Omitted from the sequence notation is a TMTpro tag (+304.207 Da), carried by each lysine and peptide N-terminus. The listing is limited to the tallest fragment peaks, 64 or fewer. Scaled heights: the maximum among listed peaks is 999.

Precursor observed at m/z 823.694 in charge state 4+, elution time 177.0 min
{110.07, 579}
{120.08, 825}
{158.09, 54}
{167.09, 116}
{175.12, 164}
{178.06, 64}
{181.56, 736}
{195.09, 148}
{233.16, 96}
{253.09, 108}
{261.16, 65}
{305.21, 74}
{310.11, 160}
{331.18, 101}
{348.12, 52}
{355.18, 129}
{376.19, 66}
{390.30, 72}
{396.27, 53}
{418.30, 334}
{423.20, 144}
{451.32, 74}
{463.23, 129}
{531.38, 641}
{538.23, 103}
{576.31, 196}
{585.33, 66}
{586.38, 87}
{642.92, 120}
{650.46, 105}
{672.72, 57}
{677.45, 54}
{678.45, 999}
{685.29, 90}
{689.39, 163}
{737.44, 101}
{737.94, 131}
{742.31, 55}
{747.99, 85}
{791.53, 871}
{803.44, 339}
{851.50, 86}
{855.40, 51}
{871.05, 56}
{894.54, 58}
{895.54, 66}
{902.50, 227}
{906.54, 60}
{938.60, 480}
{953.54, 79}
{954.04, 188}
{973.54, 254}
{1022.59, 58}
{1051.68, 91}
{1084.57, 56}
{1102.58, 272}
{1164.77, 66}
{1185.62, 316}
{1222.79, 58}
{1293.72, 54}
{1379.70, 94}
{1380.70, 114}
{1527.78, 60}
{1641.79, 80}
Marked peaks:
- Imm-H, 110.07
- Imm-F, 120.08
- y1-NH3, 158.09
- internal GH-CO, 167.09
- y1, 175.12
- internal GH, 195.09
- internal LF-CO, 233.16
- internal HD, 253.09
- internal LF, 261.16
- intact tag, 305.21
- internal GHD, 310.11
- internal M(ox)EA, 348.12
- y3, 376.19
- a1, 390.30
- b1, 418.30
- internal LGHD, 423.20
- y4, 463.23
- b2, 531.38
- y5, 576.31
- a3, 650.46
- b3, 678.45
- y6, 689.39
- b10 2+, 737.44
- b10 2+ isotope, 737.94
- b4, 791.53
- y7, 803.44
- b12 2+, 851.50
- y8, 902.50
- b5, 938.60
- b14 2+, 953.54
- y9, 973.54
- b6, 1051.68
- y10-H2O, 1084.57
- y10, 1102.58
- b7, 1164.77
- y11-CH4SO, 1185.62
- y13-CH4SO, 1379.70
- y13-CH4SO isotope, 1380.70
- y15-CH4SO, 1641.79
Candidate: LLFIFLLGHDIDFGHM(ox)EAVNLLSSNR
Estimated confidence: firm, 98%
PTMs: oxidation on M16; Monoisotopic mass: 3290.7446 Da; Share of listed intensity explained: 78%; Bond coverage: 19 of 25; Protein match: AP-2 complex subunit alpha-2 (AP2A2, O94973); Residues: 62-87; Organism: Homo sapiens; Observed mass: 3290.747 Da

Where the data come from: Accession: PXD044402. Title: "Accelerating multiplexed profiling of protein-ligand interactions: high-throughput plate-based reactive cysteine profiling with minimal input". Source species: Homo sapiens. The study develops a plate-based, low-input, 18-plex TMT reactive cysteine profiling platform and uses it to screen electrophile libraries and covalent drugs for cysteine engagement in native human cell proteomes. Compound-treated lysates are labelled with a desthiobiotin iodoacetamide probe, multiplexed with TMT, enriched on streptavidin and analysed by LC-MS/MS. Sample conditions: strain: HEK293T; material: cell lysate; extract: DBIA-labelled cysteine peptides, streptavidin enrichment. The peptides come from proteins digested with trypsin. Instrument used: Orbitrap Eclipse. Fragmentation used: HCD.